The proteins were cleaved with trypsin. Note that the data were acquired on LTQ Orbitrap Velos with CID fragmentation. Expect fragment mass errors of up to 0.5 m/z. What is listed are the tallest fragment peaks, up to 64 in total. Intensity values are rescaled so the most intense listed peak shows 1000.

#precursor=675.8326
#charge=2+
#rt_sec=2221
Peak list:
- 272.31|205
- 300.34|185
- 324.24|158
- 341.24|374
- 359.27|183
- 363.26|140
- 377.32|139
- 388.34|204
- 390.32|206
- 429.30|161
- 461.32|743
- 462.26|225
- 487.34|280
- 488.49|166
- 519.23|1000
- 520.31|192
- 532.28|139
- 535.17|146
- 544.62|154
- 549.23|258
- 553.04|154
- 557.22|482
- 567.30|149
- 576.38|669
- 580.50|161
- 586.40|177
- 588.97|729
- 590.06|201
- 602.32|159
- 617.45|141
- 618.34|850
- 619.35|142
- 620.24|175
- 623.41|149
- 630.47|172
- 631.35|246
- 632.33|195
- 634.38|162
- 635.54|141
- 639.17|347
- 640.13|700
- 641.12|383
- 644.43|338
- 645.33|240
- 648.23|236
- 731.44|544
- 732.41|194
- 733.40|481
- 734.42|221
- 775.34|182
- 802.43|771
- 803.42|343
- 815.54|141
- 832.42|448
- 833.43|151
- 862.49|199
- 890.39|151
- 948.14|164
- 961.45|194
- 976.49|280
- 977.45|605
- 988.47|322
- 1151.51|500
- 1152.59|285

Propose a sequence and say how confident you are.
AQYE[Carbamidomethyl]ALVETNR
Confidence in the match: strong, 90%

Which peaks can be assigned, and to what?
390.32 -> y3, 519.23 -> y4, 618.34 -> y5, 731.44 -> y6, 802.43 -> y7, 988.47 -> y8, 1151.51 -> y9, 576.38 -> y9++, 363.26 -> b3, 549.23 -> b4, 620.24 -> b5, 733.40 -> b6, 832.42 -> b7, 961.45 -> b8, 532.28 -> b4-NH3, 602.32 -> b5-H2O, 520.31 -> y4 isotope, 619.35 -> y5 isotope, 732.41 -> y6 isotope, 734.42 -> b6 isotope, 803.42 -> y7 isotope, 833.43 -> b7 isotope, 1152.59 -> y9 isotope

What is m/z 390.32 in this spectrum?
The ion y3 accounts for m/z 390.32: the last 3 residues (TNR), charge 1+.

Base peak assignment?
m/z: 519.23 | Ion: y4 | Description: the last 4 residues (ETNR), charge 1+